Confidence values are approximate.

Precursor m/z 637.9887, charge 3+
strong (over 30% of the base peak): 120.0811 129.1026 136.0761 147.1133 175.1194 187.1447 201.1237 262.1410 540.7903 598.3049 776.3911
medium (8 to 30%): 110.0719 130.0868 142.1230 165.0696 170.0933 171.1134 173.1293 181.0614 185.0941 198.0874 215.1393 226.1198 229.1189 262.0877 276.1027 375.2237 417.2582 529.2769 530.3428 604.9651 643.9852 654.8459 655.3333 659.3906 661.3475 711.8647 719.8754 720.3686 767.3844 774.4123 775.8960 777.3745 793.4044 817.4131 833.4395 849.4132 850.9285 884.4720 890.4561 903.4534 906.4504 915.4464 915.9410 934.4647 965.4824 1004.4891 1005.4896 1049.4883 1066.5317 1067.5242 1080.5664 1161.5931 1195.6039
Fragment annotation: 147.1133 y1 +K; 262.1410 y2 +D; 375.2237 y3 +L; 1080.5664 y9; 540.7903 y9++; 1195.6039 y10 +N(deam); 598.3049 y10++; 654.8459 y11++ +L; 711.8647 y12++ +N; 775.8960 y13++ +Q; 849.4132 y14++ +M(ox); 215.1393 b2 +IT; 129.1026 y1-H2O; 130.0868 y1-NH3; 767.3844 y13-NH3++; 817.4131 y14-CH4SO++; 187.1447 a2; 136.0761 imm. Y; 776.3911 y13++ isotope
Possible sequences:
- ITM(ox)QNLN(deam)DRLASYLDK [weak, 50%]
- LTM(ox)QNLN(deam)DRLASYLDK [weak, 50%]
Mass alone cannot separate the I and L versions.

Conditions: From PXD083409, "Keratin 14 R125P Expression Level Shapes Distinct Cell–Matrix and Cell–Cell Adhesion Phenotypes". Sample origin: Homo sapiens. Sample details: material: integrin adhesion complexes from keratinocytes; time: 72 h culture; extract: DTBP-crosslinked integrin adhesion complex isolation, in-gel trypsin digestion. Enzymatic digestion was performed using trypsin. Tandem mass spectra were obtained on Q Exactive HF.